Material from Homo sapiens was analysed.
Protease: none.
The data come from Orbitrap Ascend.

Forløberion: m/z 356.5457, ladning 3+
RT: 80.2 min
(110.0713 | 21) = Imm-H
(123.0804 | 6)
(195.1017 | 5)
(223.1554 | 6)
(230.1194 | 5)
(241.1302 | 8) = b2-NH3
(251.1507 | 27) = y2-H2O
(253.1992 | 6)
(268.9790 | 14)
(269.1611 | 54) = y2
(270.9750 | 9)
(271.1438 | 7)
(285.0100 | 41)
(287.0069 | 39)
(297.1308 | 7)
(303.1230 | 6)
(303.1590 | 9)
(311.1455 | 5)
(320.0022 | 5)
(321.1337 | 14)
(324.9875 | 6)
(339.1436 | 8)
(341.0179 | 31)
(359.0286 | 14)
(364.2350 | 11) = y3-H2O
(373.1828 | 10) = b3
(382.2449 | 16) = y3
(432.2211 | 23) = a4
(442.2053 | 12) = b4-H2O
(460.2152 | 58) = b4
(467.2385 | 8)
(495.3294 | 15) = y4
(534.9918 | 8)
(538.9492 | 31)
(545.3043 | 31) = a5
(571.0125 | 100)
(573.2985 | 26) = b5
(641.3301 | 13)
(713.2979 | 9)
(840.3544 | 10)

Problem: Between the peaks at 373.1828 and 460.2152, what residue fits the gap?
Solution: The step is 87.0324; serine (S) has residue mass 87.0320 and matches it.

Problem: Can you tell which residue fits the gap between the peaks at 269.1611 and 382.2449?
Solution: The distance between the peaks is 113.0838, which fits the residue mass of leucine or isoleucine (L/I), 113.0841.

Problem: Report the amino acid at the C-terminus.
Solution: Leucine or isoleucine, written L/I.

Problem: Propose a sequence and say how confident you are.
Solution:
#1 TRDSLLIHL	99%

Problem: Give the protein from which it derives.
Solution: Protein maestro (MRO, Q9BYG7), residues 178 to 186.